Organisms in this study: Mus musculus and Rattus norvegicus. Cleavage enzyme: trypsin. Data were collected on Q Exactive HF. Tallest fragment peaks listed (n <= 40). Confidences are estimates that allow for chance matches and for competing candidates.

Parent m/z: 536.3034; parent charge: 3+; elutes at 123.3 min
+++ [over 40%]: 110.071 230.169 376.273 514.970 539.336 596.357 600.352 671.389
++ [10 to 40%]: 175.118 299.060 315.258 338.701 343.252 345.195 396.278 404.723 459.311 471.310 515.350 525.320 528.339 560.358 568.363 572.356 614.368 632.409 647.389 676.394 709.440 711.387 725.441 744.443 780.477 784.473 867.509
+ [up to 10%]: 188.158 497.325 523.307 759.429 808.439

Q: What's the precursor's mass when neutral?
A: 1605.888 Da, found by subtracting 1.00728 from the m/z and multiplying the difference by 3.

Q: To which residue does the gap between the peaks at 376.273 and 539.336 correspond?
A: The step is 163.063; tyrosine (Y) has residue mass 163.063 and matches it.

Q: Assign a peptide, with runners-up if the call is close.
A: (tmt)-LQEALM(ox)HYK(tmt) (prob. 99%)

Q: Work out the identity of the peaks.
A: 110.071 -> imm. H, 230.169 -> whole tag, 315.258 -> a1, 338.701 -> y3 2+, 343.252 -> b1, 376.273 -> y1, 471.310 -> b2, 514.970 -> prec-CH4SO 3+, 539.336 -> y2, 572.356 -> a3, 600.352 -> b3, 671.389 -> b4, 676.394 -> y3, 759.429 -> y4-CH4SO, 784.473 -> b5, 867.509 -> b6-CH4SO

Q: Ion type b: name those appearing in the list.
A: b1, b2, b3, b4 and b5.

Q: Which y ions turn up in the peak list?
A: y1, y2 and y3.